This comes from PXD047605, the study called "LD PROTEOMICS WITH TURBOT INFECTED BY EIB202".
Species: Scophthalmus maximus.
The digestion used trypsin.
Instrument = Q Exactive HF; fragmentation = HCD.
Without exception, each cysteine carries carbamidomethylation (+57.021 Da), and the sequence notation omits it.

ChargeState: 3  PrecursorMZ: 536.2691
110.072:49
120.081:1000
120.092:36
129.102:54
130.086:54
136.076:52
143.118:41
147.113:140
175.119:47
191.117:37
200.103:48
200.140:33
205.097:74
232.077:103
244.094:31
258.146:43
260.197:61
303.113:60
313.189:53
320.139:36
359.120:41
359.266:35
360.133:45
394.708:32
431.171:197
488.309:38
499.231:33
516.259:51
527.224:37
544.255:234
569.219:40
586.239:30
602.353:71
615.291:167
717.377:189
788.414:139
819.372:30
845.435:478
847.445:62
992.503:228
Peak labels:
147.113: y1 +K
260.197: y2 +L
359.266: y3 +V
488.309: y4 +E
602.353: y5 +N
717.377: y6 +D
788.414: y7 +A
394.708: y7 2+
845.435: y8 +G
992.503: y9 +F
232.077: b2 +AC
303.113: b3 +A
431.171: b4 +Q
544.255: b5 +L
615.291: b6 +A
129.102: y1-H2O
130.086: y1-NH3
527.224: b5-NH3
516.259: a5
200.103: internal AQ
205.097: internal FG
244.094: internal NE
313.189: internal AQL
359.120: internal DNE
360.133: internal CAQ
120.081: Imm-F
Putative peptide: ACAQLAFGADNEVLK
Assignment confidence: confident
PTMs: only the fixed ones
Molecular formula: C69H111N19O23S
Monoisotopic mass: 1605.7821 Da
Mass error: +2.1 ppm
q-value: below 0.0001
Precursor neutral mass: 1605.785 Da